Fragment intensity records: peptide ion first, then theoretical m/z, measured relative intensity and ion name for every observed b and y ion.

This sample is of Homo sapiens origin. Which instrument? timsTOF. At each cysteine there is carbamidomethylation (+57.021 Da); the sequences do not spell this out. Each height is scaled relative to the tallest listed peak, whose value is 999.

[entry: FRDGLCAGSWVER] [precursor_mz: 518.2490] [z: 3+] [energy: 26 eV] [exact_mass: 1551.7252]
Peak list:
peak 304.1616 472 y2
peak 403.2299 680 y3
peak 476.2252 392 b4
peak 589.3093 999 y4
peak 676.3413 368 y5
peak 703.3357 907 y12^2
peak 733.3628 552 y6
peak 749.3399 343 b6
peak 820.3770 257 b7
peak 964.4305 478 y8

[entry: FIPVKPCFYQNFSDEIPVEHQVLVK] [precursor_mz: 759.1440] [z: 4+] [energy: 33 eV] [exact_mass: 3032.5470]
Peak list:
peak 261.1598 307 b2
peak 458.3337 450 y4
peak 524.8111 999 y9^2
peak 581.3531 692 y10^2
peak 645.8745 699 y11^2
peak 697.8499 771 b11^2
peak 746.9039 307 y13^2
peak 877.4596 575 y15^2
peak 1048.6150 294 y9
peak 1225.0964 751 y20^2
peak 1290.7416 242 y11

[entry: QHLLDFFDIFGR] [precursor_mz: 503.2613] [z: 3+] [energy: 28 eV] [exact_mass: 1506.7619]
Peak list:
peak 232.1404 525 y2
peak 379.2088 474 y3
peak 492.2929 807 y4
peak 607.3198 999 y5
peak 754.3882 585 y6
peak 1016.4836 676 y8

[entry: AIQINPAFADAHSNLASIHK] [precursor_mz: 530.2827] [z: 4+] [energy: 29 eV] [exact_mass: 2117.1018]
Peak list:
peak 284.1717 735 y2
peak 313.1870 595 b3
peak 397.2558 492 y3
peak 426.2711 426 b4
peak 484.2878 793 y4
peak 539.2936 228 y10^2
peak 540.3140 617 b5
peak 555.3250 859 y5
peak 596.8071 448 y11^2
peak 625.3198 683 b12^2
peak 632.3256 874 y12^2
peak 637.3668 367 b6
peak 668.4090 749 y6
peak 705.8599 749 y13^2
peak 708.4039 250 b7
peak 741.3784 999 y14^2
peak 782.3994 316 b15^2
peak 789.9048 764 y15^2
peak 846.9263 580 y16^2
peak 861.4339 507 b17^2
peak 869.4839 632 y8
peak 1006.5428 441 y9
peak 1077.5800 367 y10

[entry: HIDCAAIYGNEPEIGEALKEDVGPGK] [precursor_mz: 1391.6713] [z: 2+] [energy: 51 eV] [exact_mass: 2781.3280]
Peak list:
peak 668.2820 656 b6
peak 781.3661 999 b7
peak 944.4294 937 b8
peak 1013.5626 562 y10
peak 1244.5365 395 b11
peak 1341.5892 916 b12

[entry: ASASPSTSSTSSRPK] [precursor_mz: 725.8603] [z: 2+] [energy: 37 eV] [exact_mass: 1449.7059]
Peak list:
peak 317.1456 643 b4
peak 400.2667 999 y3
peak 414.1983 613 b5
peak 487.2987 394 y4
peak 574.3307 469 y5
peak 602.2780 946 b7
peak 689.3101 628 b8
peak 762.4105 772 y7
peak 849.4424 900 y8
peak 877.3898 318 b10
peak 950.4902 356 y9
peak 1037.5222 628 y10
peak 1134.5750 522 y11
peak 1207.5549 257 b13
peak 1221.6069 303 y12

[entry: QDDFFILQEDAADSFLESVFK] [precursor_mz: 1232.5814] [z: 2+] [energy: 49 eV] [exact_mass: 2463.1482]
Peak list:
peak 393.2496 999 y3
peak 480.2816 621 y4
peak 653.2566 711 b5
peak 766.3406 468 b6
peak 956.5088 648 y8
peak 1251.5529 207 b10
peak 1328.6368 414 y12
peak 1457.6794 729 y13
peak 1585.7380 252 y14
peak 1698.8221 324 y15

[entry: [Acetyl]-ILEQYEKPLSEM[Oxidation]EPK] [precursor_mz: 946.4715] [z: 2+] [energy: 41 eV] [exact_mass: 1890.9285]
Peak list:
peak 373.2082 340 y3
peak 736.3182 497 y6
peak 818.3931 556 b6
peak 946.4550 891 y8
peak 946.4880 999 b7

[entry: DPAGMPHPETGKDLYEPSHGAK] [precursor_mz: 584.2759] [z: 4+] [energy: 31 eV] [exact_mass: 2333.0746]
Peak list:
peak 213.0870 248 b2
peak 284.1241 234 b3
peak 298.6612 296 y6^2
peak 341.1456 349 b4
peak 363.1825 690 y7^2
peak 412.2303 508 y4
peak 472.1860 168 b5
peak 499.2623 221 y5
peak 517.2240 694 b10^2
peak 569.2388 225 b6
peak 596.3151 566 y6
peak 609.7822 747 b12^2
peak 667.2957 256 b13^2
peak 701.8517 221 y13^2
peak 723.8377 358 b14^2
peak 725.3577 500 y7
peak 814.8994 999 y15^2
peak 883.4288 265 y16^2
peak 888.4210 292 y8
peak 918.4171 398 b17^2
peak 931.9552 292 y17^2
peak 997.4755 583 y18^2
peak 1001.5051 239 y9
peak 1033.4408 239 b10
peak 1116.5320 380 y10
peak 1301.6484 146 y12
peak 1402.6962 195 y13

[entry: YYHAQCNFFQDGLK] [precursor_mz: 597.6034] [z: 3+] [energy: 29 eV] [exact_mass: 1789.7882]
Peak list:
peak 260.1969 133 y2
peak 280.6556 999 y5^2
peak 317.2183 216 y3
peak 332.1479 228 b5^2
peak 354.1898 460 y6^2
peak 412.1632 532 b6^2
peak 432.2453 273 y4
peak 464.1928 627 b3
peak 535.2300 555 b4
peak 542.7189 501 b8^2
peak 560.3038 589 y5
peak 564.7607 125 y9^2
peak 616.2531 414 b9^2
peak 663.2885 167 b5
peak 664.3086 327 y11^2
peak 707.3723 851 y6
peak 732.8381 346 y12^2
peak 814.3698 228 y13^2
peak 823.3192 243 b6
peak 854.4407 296 y7
peak 937.3621 346 b7
peak 968.4836 448 y8
peak 1084.4305 186 b8
peak 1128.5143 270 y9

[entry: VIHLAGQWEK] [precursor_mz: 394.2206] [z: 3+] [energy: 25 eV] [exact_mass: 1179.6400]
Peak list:
peak 350.2187 595 b3
peak 416.2216 397 y7^2
peak 462.2347 418 y3
peak 463.3027 425 b4
peak 484.7511 723 y8^2
peak 517.7745 999 b9^2
peak 534.3398 312 b5
peak 541.2931 425 y9^2
peak 590.2933 319 y4
peak 647.3148 949 y5
peak 718.3519 489 y6
peak 719.4199 545 b7
peak 831.4359 262 y7
peak 905.4992 326 b8

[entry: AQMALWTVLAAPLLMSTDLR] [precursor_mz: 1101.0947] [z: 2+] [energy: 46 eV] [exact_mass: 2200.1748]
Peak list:
peak 331.1435 545 b3
peak 504.2776 793 y4
peak 515.2646 726 b5
peak 591.3097 421 y5
peak 701.3439 586 b6
peak 722.3502 553 y6
peak 802.3916 595 b7
peak 901.4600 363 b8
peak 1014.5441 396 b9
peak 1045.5710 999 y9
peak 1085.5812 446 b10
peak 1116.6082 627 y10
peak 1156.6183 297 b11
peak 1187.6453 272 y11
peak 1253.6711 256 b12
peak 1300.7294 223 y12
peak 1399.7977 759 y13
peak 1479.8392 363 b14
peak 1500.8455 421 y14

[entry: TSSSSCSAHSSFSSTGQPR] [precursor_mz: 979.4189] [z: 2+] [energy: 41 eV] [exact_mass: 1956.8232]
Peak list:
peak 276.1190 478 b3
peak 558.2994 615 y5
peak 610.2137 598 b6
peak 645.3315 658 y6
peak 732.3635 999 y7
peak 768.2828 461 b8
peak 905.3418 359 b9
peak 966.4639 529 y9
peak 992.3738 632 b10
peak 1053.4960 794 y10
peak 1079.4059 265 b11
peak 1686.6660 452 b17